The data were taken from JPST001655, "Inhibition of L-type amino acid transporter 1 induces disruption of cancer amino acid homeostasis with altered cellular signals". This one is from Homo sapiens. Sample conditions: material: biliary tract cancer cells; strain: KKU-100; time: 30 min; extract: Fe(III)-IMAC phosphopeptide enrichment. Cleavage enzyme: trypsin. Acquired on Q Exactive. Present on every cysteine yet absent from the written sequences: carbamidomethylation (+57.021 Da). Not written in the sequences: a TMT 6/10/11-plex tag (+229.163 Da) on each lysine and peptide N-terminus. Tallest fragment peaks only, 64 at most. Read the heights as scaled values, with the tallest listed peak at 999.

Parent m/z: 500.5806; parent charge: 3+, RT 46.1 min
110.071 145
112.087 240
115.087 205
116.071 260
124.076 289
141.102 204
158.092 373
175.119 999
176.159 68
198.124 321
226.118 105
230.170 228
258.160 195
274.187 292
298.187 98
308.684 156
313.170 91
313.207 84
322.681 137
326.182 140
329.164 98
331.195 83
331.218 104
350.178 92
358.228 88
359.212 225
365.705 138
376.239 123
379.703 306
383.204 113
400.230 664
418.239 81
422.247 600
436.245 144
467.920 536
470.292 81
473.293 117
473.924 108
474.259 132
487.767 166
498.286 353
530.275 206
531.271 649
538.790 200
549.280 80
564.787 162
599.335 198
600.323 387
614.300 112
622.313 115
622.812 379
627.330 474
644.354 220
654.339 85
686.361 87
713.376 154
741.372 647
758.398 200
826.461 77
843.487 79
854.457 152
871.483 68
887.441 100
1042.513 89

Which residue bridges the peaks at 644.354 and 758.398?
The gap equals 114.044 and corresponds to asparagine (N), which has a residue mass of 114.043.

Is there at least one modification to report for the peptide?
Yes, the following: phosphorylation on S8.

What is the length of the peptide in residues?
Number of residues: 10.

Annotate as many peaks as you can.
- 175.119: y1
- 274.187: y2
- 359.212: b1
- 258.160: b2^2
- 644.354: b3
- 322.681: b3^2
- 758.398: b4
- 379.703: b4^2
- 871.483: b5
- 436.245: b5^2
- 530.275: b7^2
- 158.092: y1-NH3
- 400.230: y4-H3PO4
- 531.271: y5-H3PO4
- 887.441: y8-H3PO4
- 498.286: b2-NH3
- 627.330: b3-NH3
- 741.372: b4-NH3
- 854.457: b5-NH3
- 1042.513: b7-NH3
- 564.787: b8-H3PO4^2
- 331.218: a1
- 843.487: a5
- 467.920: precursor-H3PO4^3
- 112.087: imm. R-NH3
- 230.170: cleaved tag

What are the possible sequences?
ERENLMGS(+79.97)VR
Estimated confidence: 0.99
Not ruled out: n/a

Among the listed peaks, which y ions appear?
y1 and y2.

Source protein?
Golgi SNAP receptor complex member 1 (GOSR1, O95249), residues 134 to 143.

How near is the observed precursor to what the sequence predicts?
The computed m/z is 500.5795; the error is therefore +2.2 ppm.